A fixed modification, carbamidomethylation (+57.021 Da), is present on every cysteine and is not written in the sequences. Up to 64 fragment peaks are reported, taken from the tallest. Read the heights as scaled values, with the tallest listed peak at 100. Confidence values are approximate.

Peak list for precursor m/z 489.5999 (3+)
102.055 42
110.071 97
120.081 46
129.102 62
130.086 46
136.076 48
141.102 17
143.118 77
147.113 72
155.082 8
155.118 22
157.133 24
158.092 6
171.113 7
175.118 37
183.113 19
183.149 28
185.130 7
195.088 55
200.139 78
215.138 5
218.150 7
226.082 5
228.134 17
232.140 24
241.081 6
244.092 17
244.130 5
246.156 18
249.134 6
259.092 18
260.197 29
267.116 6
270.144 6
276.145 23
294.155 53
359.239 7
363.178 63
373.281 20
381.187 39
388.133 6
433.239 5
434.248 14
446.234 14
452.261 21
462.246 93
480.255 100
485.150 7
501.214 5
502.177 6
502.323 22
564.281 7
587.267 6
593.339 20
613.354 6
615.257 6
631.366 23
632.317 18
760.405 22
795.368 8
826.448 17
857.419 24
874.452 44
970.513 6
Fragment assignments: y1 (147.113); y2 (260.197); y3 (373.281); y4 (502.323); y5 (631.366); y6 (760.405); y7 (874.452); b2 (195.088); b3 (294.155); b4 (381.187); b5 (480.255); b6 (593.339); y1-H2O (129.102); y1-NH3 (130.086); y5-H2O (613.354); y7-NH3 (857.419); y8-NH3 (970.513); b3-H2O (276.145); b4-H2O (363.178); b5-H2O (462.246); a5 (452.261); int LN-CO (200.139); int NE-H2O (226.082); int LN (228.134); int EE-H2O (241.081); int NE (244.092); int GVS (244.130); int EE (259.092); int EEE (388.133); int NEEE (502.177); imm(E) (102.055); imm(H) (110.071)
Peptide call: HGVSVLNEEELLK, 0.99
Calculated mass: 1465.7777 Da; Backbone bonds with an ion: 11 of 12; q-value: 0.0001; Species: Helicobacter pylori

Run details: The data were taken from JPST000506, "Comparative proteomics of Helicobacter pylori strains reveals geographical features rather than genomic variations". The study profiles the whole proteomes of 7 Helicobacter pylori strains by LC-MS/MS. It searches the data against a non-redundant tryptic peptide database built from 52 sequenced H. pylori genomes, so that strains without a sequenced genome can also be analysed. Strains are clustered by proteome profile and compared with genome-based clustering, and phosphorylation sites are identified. The sample: organism: Helicobacter pylori. The peptides result from digestion with trypsin.